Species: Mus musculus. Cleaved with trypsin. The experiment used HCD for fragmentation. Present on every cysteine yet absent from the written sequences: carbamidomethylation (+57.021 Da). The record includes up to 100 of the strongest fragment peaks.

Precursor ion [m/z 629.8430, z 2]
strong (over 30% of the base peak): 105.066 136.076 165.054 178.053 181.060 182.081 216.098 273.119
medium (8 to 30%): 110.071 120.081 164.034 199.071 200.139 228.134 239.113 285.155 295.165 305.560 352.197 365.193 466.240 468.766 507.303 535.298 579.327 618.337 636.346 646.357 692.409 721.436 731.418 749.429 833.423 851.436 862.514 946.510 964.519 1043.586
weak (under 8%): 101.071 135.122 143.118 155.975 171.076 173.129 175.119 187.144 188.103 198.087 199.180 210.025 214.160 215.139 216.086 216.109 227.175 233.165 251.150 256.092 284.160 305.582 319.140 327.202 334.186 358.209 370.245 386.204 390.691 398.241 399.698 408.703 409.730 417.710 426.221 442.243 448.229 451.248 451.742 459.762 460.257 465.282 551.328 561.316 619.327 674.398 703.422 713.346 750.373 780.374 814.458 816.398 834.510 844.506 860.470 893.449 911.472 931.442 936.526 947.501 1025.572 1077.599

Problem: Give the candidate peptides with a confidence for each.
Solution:
  QSIHLEQKLY | 0.98

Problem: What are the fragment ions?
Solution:
ion	m/z
b2	216.098
y1	182.081
immonium Y	136.076
y2	295.165
immonium H	110.071
b8	964.519
b2-NH3	199.071
b8-H2O	946.510
b5	579.327
y8	1043.586
b4	466.240
b8-NH3	947.501
b2-H2O	198.087
y8-H2O	1025.572
a2	188.103
a1	101.071
b5-H2O	561.316
internal-EQK	386.204
b4-H2O	448.229
internal-QKL	370.245
a8	936.526
b9	1077.599
a5	551.328